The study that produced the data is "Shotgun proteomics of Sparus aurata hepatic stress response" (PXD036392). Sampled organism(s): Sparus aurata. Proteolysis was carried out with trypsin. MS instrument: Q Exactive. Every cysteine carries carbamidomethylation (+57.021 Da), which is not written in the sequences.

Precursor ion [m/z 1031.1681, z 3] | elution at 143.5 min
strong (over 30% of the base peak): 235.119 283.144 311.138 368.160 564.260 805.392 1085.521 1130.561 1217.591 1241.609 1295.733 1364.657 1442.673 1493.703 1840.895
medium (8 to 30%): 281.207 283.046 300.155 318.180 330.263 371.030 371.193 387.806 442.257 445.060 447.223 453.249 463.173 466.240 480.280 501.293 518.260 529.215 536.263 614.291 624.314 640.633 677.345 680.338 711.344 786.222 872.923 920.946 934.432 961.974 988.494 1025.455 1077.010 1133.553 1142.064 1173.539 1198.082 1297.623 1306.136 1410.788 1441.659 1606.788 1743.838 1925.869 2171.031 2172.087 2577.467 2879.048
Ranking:
1. YFGLEAQLPTMPHIEFSPVESWNSGVR - near certain
Theoretical neutral mass: 3090.4909 Da; Precursor error: -2.7 ppm; Cleavages seen: 15 of 26; Protein match: MICOS complex subunit MIC13 (MICOS13, A0A671UK16); Protein positions: 58-84; Protein's organism: Sparus aurata; Measured neutral mass: 3090.482 Da; Residues whose order the peaks leave open: Y1-F2, A6-Q7, P9-M11, P18-V19, S21-R27
Ions assigned:
1130.561  y10
1085.521  y19^2
283.144  a2
368.160  b3
1840.895  y16
311.138  b2
1493.703  y13
1217.591  y11
1364.657  y12
1241.609  y22^2
235.119  PH internal
805.392  y7
564.260  PTMPH internal
1606.788  y14
1297.623  y23-NH3^2
300.155  GLE internal
1306.136  y23^2
1142.064  y20^2
920.946  y16^2
447.223  FGLE internal
1133.553  y20-NH3^2
677.345  PTMPHI internal
934.432  y8
624.314  PHIEF internal
1743.838  y15
1077.010  y19-NH3^2
711.344  PHIEFS internal
371.193  GLEA internal
318.180  FGL internal